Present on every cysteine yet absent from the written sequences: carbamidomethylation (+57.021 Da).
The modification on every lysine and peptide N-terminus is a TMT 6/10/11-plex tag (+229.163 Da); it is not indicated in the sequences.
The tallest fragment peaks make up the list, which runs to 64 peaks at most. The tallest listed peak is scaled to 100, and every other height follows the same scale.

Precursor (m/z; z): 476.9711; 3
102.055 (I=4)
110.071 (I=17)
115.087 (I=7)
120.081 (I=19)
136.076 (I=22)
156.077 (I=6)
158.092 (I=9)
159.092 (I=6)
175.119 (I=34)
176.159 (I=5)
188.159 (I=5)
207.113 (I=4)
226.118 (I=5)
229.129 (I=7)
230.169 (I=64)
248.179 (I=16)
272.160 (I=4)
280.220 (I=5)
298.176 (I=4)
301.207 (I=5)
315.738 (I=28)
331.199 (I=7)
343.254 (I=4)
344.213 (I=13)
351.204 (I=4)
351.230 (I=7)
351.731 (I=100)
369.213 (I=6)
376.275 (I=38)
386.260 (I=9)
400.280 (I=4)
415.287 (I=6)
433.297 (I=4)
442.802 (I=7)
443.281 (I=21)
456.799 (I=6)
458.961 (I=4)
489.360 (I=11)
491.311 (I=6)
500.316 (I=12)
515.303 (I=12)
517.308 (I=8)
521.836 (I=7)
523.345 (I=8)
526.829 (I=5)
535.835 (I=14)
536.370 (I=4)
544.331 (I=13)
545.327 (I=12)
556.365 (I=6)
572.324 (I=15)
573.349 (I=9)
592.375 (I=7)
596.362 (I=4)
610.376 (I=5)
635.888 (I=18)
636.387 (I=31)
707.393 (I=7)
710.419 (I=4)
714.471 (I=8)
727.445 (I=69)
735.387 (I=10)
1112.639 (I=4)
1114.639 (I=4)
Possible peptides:
- KDPLSALAR | 0.99
Calculated monoisotopic mass: 1427.8866 Da
Mass error: +3.4 ppm
Matched intensity: 43%
Bonds covered: 6 of 8
Protein match: Cytospin-A (SPECC1L, Q69YQ0)
Residues: 999-1007
Measured neutral mass: 1427.891 Da
Order taken from the database: K1-D2, P3-L4
Assigned peaks:
158.092 y1-NH3
175.119 y1
229.129 y2-NH3
230.169 tag ion
272.160 int(LSA)
298.176 int(PLS)
351.731 b2++
369.213 int(PLSA)
456.799 b4++
491.311 b5-H2O++
500.316 b5++
517.308 y5
526.829 b6-H2O++
535.835 b6++
592.375 b7++
710.419 y7-NH3
727.445 y7

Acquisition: Organism(s): Homo sapiens. Recorded for this sample: strain: A549; material: cells; time: 3 days after transfection; medium: DMEM with 10% fetal calf serum; mixed conditions: siControl and siKMT9alpha knock-down, 4 replicates each. The digest was prepared with trypsin. Setup: Q Exactive, HCD.